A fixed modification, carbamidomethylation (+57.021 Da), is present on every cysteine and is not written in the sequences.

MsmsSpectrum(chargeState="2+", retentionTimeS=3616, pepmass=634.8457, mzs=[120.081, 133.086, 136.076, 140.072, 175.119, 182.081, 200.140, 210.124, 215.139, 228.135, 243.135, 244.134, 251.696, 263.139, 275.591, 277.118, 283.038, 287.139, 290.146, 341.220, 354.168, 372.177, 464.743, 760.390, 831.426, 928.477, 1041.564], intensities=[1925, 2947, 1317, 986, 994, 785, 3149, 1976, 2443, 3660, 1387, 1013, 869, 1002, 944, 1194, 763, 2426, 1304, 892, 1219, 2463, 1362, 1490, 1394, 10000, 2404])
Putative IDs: {"QVIPAELLDDR": 0.99}
PTMs: none
Formula: C55H93N15O19
Calculated monoisotopic mass: 1267.6772 Da
Matched intensity: 62%
Backbone bonds with an ion: 6 of 10
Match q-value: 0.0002
Protein: S-adenosylmethionine synthase (AO090038000357, Q2U2Q7)
Residues: 224-234
Taxon: Aspergillus oryzae
Precursor neutral mass: 1267.677 Da
Order taken from the database: Q1-V2, E6-D9
Fragment assignments:
y1: 175.119
a2: 200.140
b2-18: 210.124
int EL-28: 215.139
b2: 228.135
int EL: 243.135
y2: 290.146
b3: 341.220
y8(2+): 464.743
y6: 760.390
y7: 831.426
y8: 928.477
y9: 1041.564

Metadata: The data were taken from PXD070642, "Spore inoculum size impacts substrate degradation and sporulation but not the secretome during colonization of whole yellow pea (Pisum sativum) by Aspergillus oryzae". Species listed for the study: Lathyrus oleraceus and Aspergillus oryzae RIB40. The sample: material: aqueous extract of colonized pea; time: 7 days; medium: whole yellow pea (solid-state fermentation). Proteolytic enzyme: trypsin. Mass spectrometer used: Orbitrap Exploris 480.